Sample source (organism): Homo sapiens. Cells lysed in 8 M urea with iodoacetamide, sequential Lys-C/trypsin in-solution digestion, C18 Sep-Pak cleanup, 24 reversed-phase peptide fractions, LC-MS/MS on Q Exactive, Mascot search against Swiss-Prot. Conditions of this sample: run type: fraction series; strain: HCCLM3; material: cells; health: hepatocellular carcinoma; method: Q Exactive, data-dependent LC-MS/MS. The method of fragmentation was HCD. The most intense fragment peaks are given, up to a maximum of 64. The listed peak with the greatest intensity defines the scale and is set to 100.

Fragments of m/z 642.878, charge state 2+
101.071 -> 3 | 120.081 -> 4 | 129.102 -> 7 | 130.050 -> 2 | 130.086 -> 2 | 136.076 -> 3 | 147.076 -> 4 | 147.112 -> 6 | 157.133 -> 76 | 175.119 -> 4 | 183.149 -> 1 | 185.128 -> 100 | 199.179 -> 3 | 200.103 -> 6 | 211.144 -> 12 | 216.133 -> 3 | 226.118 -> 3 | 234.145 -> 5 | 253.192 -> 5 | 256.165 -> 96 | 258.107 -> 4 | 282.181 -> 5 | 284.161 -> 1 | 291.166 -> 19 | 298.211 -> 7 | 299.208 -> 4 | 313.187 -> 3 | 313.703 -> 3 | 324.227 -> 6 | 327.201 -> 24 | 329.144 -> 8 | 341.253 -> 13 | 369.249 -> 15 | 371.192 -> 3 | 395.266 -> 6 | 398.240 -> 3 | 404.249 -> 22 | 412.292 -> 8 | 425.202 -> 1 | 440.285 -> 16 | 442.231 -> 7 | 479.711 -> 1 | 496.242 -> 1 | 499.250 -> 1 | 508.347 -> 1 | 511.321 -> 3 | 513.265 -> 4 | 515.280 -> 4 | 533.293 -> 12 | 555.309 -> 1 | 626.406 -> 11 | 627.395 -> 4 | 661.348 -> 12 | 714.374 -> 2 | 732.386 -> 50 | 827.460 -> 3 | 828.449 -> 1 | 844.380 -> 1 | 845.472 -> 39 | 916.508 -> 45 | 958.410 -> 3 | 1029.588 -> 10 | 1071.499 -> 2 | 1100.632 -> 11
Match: ALALAIAQELGSK
Probability: 0.99
Modifications: none | Formula: C57H101N15O18 | Bonds covered: 11 of 12 | Taxon: Homo sapiens
Assigned peaks:
185.128 b2
256.165 b3
157.133 a2
732.386 y7
916.508 y9
845.472 y8
404.249 y4
291.166 y3
440.285 b5
369.249 b4
341.253 a4
533.293 y5
661.348 y6
1100.632 y11
1029.588 y10
412.292 a5
329.144 internal AQE
129.102 y1-H2O
298.211 internal LAL
442.231 internal IAQE
200.103 internal AQ
147.112 y1
234.145 y2
258.107 internal QE
515.280 y5-H2O
313.187 internal IAQ
827.460 y8-H2O
216.133 y2-H2O
371.192 internal QEL
101.071 imm Q
714.374 y7-H2O
130.086 y1-NH3
828.449 y8-NH3